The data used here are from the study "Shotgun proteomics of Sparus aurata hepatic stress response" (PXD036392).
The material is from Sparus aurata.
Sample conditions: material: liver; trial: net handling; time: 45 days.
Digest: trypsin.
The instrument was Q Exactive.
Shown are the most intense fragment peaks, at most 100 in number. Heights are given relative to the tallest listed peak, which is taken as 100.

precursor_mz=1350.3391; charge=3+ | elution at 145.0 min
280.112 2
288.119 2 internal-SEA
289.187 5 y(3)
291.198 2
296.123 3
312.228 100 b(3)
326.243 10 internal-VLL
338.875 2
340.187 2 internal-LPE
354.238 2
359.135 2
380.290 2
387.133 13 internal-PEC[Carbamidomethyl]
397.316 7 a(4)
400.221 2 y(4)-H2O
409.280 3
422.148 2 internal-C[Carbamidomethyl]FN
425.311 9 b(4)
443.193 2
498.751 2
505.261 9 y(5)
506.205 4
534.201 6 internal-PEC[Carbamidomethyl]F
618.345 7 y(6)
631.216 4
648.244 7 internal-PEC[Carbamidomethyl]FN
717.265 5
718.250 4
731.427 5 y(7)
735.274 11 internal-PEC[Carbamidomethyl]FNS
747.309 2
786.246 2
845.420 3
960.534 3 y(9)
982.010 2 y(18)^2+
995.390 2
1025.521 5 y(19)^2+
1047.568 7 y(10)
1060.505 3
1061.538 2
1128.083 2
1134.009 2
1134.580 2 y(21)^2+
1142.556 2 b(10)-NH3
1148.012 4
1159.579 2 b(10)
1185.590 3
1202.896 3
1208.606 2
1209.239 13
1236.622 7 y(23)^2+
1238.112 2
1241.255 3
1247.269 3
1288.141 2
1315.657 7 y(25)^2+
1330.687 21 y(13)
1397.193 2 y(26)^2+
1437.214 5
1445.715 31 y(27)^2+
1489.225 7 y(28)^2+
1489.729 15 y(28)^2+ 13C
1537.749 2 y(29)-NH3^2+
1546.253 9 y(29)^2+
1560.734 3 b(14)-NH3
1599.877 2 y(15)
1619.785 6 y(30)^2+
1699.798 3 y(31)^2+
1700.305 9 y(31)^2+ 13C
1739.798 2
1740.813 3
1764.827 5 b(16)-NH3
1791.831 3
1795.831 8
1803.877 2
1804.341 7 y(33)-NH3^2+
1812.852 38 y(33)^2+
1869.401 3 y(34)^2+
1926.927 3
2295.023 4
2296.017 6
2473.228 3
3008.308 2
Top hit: VVLLPEC[Carbamidomethyl]FNSPYGTGFFASYAERIPGESTQLLSEAAK
Confidence in the match: 99%
Chemical formula: C184H278N44O57S | Theoretical neutral mass: 4047.9928 Da | Matched intensity: 75% | Species: Sparus aurata | Stretches of unproven order: V1-L3, P5-E6, G13-T14, G15-F16, F17-A18, Y20-E22, R23-I24, P25-E27, T29-Q30, S33-E34, A35-K37